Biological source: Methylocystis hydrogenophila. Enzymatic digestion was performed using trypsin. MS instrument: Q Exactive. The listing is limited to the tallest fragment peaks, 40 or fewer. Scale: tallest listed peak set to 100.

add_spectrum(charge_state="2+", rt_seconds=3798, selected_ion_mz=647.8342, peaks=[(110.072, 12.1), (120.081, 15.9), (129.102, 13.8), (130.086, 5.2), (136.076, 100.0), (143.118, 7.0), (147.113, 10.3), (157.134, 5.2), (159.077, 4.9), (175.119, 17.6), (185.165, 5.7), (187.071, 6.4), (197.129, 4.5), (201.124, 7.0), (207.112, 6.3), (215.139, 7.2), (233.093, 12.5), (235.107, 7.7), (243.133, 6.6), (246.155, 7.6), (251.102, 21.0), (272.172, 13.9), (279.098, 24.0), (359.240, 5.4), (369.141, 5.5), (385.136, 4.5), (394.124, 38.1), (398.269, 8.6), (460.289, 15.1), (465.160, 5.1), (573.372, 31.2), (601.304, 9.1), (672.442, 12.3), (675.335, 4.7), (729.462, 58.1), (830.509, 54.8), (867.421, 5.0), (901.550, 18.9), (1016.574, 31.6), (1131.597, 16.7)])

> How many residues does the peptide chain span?
A total of 12 residues.

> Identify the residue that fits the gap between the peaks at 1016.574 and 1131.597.
A gap of 115.023 fits aspartate (D), residue mass 115.027.

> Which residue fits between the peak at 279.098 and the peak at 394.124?
Gap: 115.026 | Match: aspartate (D) | Residue mass: 115.027

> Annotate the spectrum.
175.12 is y1, 246.16 is y2, 359.24 is y3, 460.29 is y4, 573.37 is y5, 672.44 is y6, 729.46 is y7, 830.51 is y8, 901.55 is y9, 1016.57 is y10, 1131.60 is y11, 279.10 is b2, 394.12 is b3, 465.16 is b4, 251.10 is a2, 159.08 is int. TG, 187.07 is int. DA, 197.13 is int. LT-H2O, 215.14 is int. LT, 136.08 is immonium Y

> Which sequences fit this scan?
YDDATGVLTIAR
Match probability: 0.99

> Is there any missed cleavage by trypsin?
Zero missed sites.

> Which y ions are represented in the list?
y1, y2, y3, y4, y5, y6, y7, y8, y9, y10 and y11.

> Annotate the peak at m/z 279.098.
The ion b2 gives the peak at m/z 279.098; it corresponds to the first 2 residues (YD), charge 1+.

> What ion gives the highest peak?
m/z 136.076 = immonium Y; the immonium ion of tyrosine.